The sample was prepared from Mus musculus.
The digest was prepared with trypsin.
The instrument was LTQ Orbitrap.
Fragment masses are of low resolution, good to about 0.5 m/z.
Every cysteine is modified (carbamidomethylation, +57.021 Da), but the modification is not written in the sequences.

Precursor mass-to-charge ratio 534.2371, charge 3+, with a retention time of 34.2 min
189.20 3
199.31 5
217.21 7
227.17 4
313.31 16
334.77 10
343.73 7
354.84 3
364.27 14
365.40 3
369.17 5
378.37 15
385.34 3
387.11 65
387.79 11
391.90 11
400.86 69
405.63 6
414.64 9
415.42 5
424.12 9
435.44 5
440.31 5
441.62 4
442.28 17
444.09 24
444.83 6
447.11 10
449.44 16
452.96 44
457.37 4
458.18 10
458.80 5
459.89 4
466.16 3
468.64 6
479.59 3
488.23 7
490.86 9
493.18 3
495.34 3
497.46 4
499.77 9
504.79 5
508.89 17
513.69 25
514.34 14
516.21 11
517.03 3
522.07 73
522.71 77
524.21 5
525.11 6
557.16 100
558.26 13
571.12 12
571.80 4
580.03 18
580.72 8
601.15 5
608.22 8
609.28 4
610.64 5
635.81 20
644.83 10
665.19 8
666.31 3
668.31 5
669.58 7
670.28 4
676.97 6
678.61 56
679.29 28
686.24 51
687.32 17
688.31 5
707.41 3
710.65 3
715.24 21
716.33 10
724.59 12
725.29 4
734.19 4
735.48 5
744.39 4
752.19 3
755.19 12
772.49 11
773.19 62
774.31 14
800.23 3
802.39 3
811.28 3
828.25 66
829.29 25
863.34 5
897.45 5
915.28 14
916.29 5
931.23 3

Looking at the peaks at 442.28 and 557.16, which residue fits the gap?
Between the peaks lies a gap of 114.88, matching aspartate (D), for which the residue mass is 115.03.

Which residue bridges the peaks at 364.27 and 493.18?
Here the gap is 128.91, a match for glutamate (E) with its residue mass of 129.04.

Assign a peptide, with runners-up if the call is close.
1. IIHEDGYSEDECK(+6.02): 0.99

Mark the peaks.
557.16 = y4 | 522.71 = b9 2+ | 828.25 = b7 | 387.11 = y6 2+ | 773.19 = y6 | 686.24 = y5 | 513.69 = b9-H2O 2+ | 829.29 = b7 iso1 | 635.81 = b11-H2O 2+ | 442.28 = y3 | 687.32 = y5 iso1 | 313.31 = y2 | 915.28 = b8 | 774.31 = y6 iso1 | 364.27 = b3 | 558.26 = y4 iso1 | 724.59 = b12 2+ | 644.83 = b11 2+ | 458.18 = b8 2+ | 414.64 = b7 2+ | 424.12 = y3-H2O | 665.19 = b6 | 608.22 = b5 | 916.29 = b8 iso1 | 227.17 = b2 | 609.28 = b5 iso1 | 666.31 = b6 iso1 | 365.40 = b3 iso1 | 493.18 = b4

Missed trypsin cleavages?
None present.